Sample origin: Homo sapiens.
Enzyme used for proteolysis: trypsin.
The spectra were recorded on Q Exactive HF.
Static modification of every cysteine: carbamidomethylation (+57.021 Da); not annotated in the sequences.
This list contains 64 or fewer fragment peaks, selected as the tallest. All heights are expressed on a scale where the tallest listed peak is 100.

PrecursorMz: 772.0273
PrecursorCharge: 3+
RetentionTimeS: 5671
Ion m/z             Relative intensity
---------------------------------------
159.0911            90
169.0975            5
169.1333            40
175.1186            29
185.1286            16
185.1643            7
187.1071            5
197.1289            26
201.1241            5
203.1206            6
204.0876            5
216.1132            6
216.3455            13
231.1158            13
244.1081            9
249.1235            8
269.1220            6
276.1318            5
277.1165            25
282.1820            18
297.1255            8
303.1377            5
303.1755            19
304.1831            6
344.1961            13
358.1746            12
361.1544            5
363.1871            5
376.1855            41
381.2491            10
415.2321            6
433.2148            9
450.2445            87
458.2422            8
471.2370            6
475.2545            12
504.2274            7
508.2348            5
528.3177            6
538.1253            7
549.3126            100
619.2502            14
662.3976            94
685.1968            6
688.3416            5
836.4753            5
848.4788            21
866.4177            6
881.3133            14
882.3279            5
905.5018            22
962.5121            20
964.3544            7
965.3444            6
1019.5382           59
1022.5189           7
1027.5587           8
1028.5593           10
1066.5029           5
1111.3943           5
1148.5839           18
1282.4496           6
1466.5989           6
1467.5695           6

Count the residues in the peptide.
20 residues.

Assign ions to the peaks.
y1 175.1186; y2 303.1755; y3 450.2445; y4 549.3126; y5 662.3976; y6 848.4788; y7 905.5018; y8 962.5121; y9 1019.5382; y10 1148.5839; b2 185.1286; b3 282.1820; b4 381.2491; b5 528.3177; b6 688.3416; b14 1466.5989; y3-NH3 433.2148; internal PV-CO 169.1333; internal PV 197.1289; internal GW-CO 216.1132; internal GW 244.1081; internal FQ 276.1318; internal PVF 344.1961; internal PVFC 504.2274; internal CDM(ox)D 538.1253; internal PVFCD 619.2502; Imm-W 159.0911

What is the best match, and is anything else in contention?
ALPVFCDM(ox)DTEGGGWLVFQR, 0.99

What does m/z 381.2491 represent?
m/z 381.2491 is due to b4, that is, the first 4 residues (ALPV), charge 1+.

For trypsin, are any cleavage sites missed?
Count: 0.

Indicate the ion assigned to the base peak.
Ion: y4. m/z: 549.3126. Corresponds to the last 4 residues (VFQR), charge 1+.

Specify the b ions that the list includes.
b2, b3, b4, b5, b6 and b14.